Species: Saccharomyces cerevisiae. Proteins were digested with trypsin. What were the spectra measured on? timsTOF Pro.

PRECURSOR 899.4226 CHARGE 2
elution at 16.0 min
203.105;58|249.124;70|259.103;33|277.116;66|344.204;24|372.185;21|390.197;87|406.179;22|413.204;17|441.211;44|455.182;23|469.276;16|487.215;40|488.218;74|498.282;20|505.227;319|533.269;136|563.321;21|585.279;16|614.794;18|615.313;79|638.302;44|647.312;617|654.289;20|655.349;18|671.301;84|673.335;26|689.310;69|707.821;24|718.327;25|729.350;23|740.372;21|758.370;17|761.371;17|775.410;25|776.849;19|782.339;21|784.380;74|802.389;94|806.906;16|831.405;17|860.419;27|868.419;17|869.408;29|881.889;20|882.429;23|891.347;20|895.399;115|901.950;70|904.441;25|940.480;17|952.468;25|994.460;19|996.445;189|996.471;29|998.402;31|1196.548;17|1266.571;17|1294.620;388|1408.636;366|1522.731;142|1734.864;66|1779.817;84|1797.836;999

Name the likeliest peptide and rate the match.
1. EFIDPSITTM[+15.9949]NPAM[+15.9949]AK	secure

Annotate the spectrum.
533.27 is y5, 647.31 is y6, 895.40 is y8, 996.45 is y9, 1196.55 is y11, 1408.64 is y13, 761.37 is y14²⁺, 277.12 is b2, 390.20 is b3, 505.23 is b4, 689.31 is b6, 802.39 is b7, 469.28 is y5-CH4SO, 638.30 is y12-H2O²⁺, 259.10 is b2-H2O, 372.19 is b3-H2O, 487.22 is b4-H2O, 671.30 is b6-H2O, 784.38 is b7-H2O, 249.12 is a2, 1797.84 is precursor

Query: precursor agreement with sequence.
Referenced to the computed m/z of 899.4235, the error is -1.0 ppm.

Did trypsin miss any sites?
Zero missed sites.